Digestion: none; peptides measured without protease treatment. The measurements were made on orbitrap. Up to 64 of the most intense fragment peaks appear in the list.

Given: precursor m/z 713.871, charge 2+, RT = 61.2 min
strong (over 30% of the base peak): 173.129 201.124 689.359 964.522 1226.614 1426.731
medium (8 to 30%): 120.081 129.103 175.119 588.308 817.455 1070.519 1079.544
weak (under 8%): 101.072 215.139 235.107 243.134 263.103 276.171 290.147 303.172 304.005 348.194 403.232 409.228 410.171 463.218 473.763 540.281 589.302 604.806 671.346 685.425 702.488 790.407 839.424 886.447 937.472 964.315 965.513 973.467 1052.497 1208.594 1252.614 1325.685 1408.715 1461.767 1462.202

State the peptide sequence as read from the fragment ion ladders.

Charge 2+ and m/z 713.871 put the neutral mass of the precursor at 1425.727 Da.

y ladder from the C-terminus, baseline water + proton = 19.018:
y1 175.119: +156.101 = R
y2 290.147: +115.028 = D
y3 403.232: +113.085 = L/I
y5 588.308: +185.076 = maybe A + N, or G + Q; order not shown
y6 689.359: +101.051 = T
y7 817.455: +128.096 = K
y8 964.522: +147.067 = F
y9 1079.544: +115.022 = D
y10 1226.614: +147.070 = F
y11 1325.685: +99.071 = V
MH+ - last y ion: 101.05 = T

With a proton (1.007) as the starting point, the b ladder from the N-terminus reads:
b2 201.124: +200.117 = maybe L/I + S, or T + V; order not shown
b3 348.194: +147.070 = F
b4 463.218: +115.024 = D
b ion 839.424: +376.206 = a gap that this step does not resolve
b ion 1252.614: +413.190 = a gap that this step does not resolve
Step from the final b ion to the whole peptide (MH+ - H2O): 156.11 = R

Combined: TVFDFKT[185.076]LDR. These steps give only the mass of each gap. L stands for leucine or isoleucine, which have the same mass.

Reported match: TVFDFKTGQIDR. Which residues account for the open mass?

The gap of 185.076 is GQ, calculated 185.080.
The peptide's calculated mass is 1425.725 Da.

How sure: confident, 99%
Peak identities:
Imm-Q 101.072
Imm-F 120.081
a(2) 173.129
y(1) 175.119
b(2) 201.124
internal FD-CO 235.107
internal FD 263.103
internal FK 276.171
y(2) 290.147
b(3) 348.194
y(3) 403.232
y(7)++ 409.228
internal FDF 410.171
b(4) 463.218
y(8)-H2O++ 473.763
y(9)++ 540.281
y(5) 588.308
y(10)-H2O++ 604.806
y(6)-H2O 671.346
y(6) 689.359
y(7) 817.455
b(7) 839.424
y(8) 964.522
y(9) 1079.544
y(10)-H2O 1208.594
y(10) 1226.614
b(11) 1252.614
y(11) 1325.685
precursor 1426.731